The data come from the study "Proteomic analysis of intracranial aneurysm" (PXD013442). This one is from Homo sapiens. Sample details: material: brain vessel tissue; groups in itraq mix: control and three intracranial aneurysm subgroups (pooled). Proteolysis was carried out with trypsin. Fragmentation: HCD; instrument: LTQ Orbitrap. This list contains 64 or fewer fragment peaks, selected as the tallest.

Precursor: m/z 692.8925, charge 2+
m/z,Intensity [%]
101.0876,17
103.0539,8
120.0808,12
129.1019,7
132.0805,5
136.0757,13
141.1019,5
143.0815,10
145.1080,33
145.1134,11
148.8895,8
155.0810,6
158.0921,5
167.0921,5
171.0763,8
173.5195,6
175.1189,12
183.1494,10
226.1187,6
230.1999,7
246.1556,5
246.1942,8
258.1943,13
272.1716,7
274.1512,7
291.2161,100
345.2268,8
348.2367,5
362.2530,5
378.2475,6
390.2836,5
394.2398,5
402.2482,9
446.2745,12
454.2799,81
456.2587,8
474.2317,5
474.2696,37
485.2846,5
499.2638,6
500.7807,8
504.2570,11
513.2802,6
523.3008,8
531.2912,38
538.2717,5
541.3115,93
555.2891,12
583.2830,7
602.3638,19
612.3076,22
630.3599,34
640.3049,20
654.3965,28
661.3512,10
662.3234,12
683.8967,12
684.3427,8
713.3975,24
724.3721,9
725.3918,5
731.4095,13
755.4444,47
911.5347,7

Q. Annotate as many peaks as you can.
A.
136.0757 → imm Y
145.1080 → intact tag
230.1999 → a1
258.1943 → b1
291.2161 → y1
345.2268 → b2
446.2745 → a3
454.2799 → y2
456.2587 → b3-H2O
474.2696 → b3
513.2802 → b4-H2O
523.3008 → y3-H2O
531.2912 → b4
541.3115 → y3
602.3638 → a5
630.3599 → b5
654.3965 → y4
683.8967 → precursor-H2O++
713.3975 → b6-H2O
731.4095 → b6
755.4444 → y5
911.5347 → y7

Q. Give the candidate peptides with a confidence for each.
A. (+144.10)-LSEGVTISYK(+144.10)
Match confidence: 0.90
Other contenders: n/a